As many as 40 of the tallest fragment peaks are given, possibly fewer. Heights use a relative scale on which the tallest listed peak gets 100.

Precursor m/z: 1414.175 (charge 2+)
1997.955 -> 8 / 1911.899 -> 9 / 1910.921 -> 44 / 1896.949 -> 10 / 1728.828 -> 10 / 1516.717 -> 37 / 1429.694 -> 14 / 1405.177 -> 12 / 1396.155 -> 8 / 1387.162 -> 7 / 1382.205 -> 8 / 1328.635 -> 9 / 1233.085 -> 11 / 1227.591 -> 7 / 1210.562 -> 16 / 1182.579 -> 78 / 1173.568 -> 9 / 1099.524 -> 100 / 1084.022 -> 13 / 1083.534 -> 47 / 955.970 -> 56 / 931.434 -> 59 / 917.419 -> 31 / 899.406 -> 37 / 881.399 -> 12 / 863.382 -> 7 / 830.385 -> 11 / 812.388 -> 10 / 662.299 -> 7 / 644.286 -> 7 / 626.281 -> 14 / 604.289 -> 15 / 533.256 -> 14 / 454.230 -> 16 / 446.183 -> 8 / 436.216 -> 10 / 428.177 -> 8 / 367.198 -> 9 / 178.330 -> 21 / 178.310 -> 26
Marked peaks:
y4 533.256
y5 604.289
y8 931.434
y10 1099.524
y11 1227.591
y12 1328.635
y13 1429.694
y14 1516.717
y18 1910.921
y18(2+) 955.970
y19 1997.955
y21(2+) 1083.534
y23(2+) 1182.579
y24(2+) 1233.085
b7 662.299
b9 830.385
b10 917.419
b18 1728.828
b20 1896.949
y11-17 1210.562
y23-18(2+) 1173.568
b5-18 446.183
b7-18 644.286
b9-18 812.388
b10-18 899.406
precursor-18(2+) 1405.177
PTPA internal 367.198
PTPAS internal 454.230
Best candidate: STSSTPTPASPPSISTTQPAPTEAEQEK, probability 90%
Modified residues: none; Theoretical neutral mass: 2826.3407 Da; Matched intensity: 83%; Taxon: Rhodotorula toruloides; Residues the ladder does not order: S1-S4, P6-T7, P8-A9, P11-I14, P19-A20, P21-E23, E25-K28

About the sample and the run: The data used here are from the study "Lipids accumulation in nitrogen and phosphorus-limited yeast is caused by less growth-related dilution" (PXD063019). Species in the dataset: Yarrowia lipolytica and Rhodotorula toruloides. For digestion, trypsin was used. Fragmentation technique: HCD.